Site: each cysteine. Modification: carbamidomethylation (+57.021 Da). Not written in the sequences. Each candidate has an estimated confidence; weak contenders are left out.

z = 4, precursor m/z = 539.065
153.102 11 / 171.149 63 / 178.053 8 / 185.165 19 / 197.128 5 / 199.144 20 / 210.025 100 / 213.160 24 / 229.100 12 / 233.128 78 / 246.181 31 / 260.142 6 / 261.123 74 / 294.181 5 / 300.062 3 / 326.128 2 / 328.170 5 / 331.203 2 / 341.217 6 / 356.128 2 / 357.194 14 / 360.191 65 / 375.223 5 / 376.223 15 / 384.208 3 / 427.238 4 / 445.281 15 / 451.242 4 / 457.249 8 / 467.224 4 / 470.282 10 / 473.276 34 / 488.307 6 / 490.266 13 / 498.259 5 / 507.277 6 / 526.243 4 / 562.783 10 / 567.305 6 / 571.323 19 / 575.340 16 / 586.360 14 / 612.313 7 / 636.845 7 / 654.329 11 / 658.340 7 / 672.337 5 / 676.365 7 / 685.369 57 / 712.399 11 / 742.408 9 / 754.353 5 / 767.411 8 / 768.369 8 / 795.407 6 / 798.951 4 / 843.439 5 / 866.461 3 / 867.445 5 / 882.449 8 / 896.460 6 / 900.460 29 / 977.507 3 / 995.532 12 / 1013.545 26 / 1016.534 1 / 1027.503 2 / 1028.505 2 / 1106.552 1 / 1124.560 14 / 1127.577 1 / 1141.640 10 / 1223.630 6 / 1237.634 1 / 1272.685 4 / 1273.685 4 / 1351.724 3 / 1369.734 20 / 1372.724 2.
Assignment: VVPYVIIPMKLGMHSIEVK, good, 90%
Mods: none
Chemical formula: C101H169N23O24S2
Calculated monoisotopic mass: 2152.2152 Da
Bonds covered: 12 of 18
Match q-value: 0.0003
Explained peaks: 171.149 is a2, 199.144 is b2, 246.181 is y2, 326.128 is internal GMH, 357.194 is internal PMK, 360.191 is internal VPY, 375.223 is y3, 376.223 is internal YVI, 457.249 is y12+++, 467.224 is internal HSIE, 470.282 is internal IPMK, 473.276 is internal PYVI, 488.307 is y4, 507.277 is y9++, 571.323 is y10++, 575.340 is y5, 586.360 is internal PYVII, 636.845 is y11++, 658.340 is internal PMKLGM, 676.365 is y12-H2O++, 685.369 is y12++, 712.399 is y6, 843.439 is y7, 882.449 is y8-H2O, 900.460 is y8, 995.532 is y9-H2O, 1013.545 is y9, 1141.640 is y10, 1272.685 is y11, 1273.685 is y11 iso1, 1351.724 is y12-H2O, 1369.734 is y12

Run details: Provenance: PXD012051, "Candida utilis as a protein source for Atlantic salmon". Sample source (organism): Salmo salar. The sample: material: blood plasma. Proteins were proteolysed with trypsin. The data come from Q Exactive.